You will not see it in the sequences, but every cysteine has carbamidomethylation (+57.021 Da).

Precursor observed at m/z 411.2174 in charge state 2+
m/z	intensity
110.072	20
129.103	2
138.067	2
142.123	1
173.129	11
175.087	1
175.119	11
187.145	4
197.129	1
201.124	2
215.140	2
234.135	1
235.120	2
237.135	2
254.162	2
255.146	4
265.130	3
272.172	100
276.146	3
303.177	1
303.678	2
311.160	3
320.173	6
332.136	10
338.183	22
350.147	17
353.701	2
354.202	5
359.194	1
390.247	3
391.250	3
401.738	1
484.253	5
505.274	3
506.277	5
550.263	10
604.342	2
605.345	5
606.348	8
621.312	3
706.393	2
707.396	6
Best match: TVHPDPR
Reliability: 80%
Could also be: none close
Measured neutral mass: 820.420 Da
Annotated peaks:
y1: 175.12
y2: 272.17
y4: 484.25
y5: 621.31
y5++: 311.16
b2: 201.12
b3: 338.18
b5: 550.26
y2-H2O: 254.16
y2-NH3: 255.15
b3-H2O: 320.17
a2: 173.13
internal HP: 235.12
internal VH: 237.14
internal HPD: 350.15
immonium H: 110.07

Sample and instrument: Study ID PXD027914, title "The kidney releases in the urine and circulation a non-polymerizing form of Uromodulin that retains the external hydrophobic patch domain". The material is from Homo sapiens. Recorded for this sample: method: Orbitrap Fusion Lumos, trypsin digest, EThcD. Digest: trypsin. Note that fragmentation was by HCD.